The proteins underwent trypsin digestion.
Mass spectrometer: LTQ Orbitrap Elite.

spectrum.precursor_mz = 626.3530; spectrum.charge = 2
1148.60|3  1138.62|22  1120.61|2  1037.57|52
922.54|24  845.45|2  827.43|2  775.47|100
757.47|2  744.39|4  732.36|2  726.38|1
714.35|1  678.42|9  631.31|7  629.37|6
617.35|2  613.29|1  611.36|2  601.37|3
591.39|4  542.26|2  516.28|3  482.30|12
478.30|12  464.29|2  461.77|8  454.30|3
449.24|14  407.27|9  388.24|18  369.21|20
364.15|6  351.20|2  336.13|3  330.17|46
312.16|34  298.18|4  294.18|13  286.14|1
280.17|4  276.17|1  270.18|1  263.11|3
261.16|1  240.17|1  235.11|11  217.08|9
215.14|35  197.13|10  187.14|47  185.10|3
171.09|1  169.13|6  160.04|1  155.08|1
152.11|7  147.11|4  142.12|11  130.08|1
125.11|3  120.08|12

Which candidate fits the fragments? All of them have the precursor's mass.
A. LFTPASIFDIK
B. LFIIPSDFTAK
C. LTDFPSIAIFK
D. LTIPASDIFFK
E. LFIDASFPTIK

Chosen: C (LTDFPSIAIFK).

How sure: very strong, 99%
Fragment matches:
| m/z | ion |
|---|---|
| 147.11 | y1 |
| 294.18 | y2 |
| 407.27 | y3 |
| 478.30 | y4 |
| 591.39 | y5 |
| 678.42 | y6 |
| 775.47 | y7 |
| 388.24 | y7^2 |
| 922.54 | y8 |
| 461.77 | y8^2 |
| 1037.57 | y9 |
| 1138.62 | y10 |
| 215.14 | b2 |
| 330.17 | b3 |
| 845.45 | b8 |
| 130.08 | y1-NH3 |
| 276.17 | y2-H2O |
| 757.47 | y7-H2O |
| 1120.61 | y10-H2O |
| 197.13 | b2-H2O |
| 312.16 | b3-H2O |
| 827.43 | b8-H2O |
| 187.14 | a2 |
| 617.35 | p-H2O^2 |
| 217.08 | internal-TD |
| 261.16 | internal-IF |
| 364.15 | internal-TDF |
| 369.21 | internal-PSIA |
| 482.30 | internal-PSIAI |
| 629.37 | internal-PSIAIF |
| 120.08 | imm F |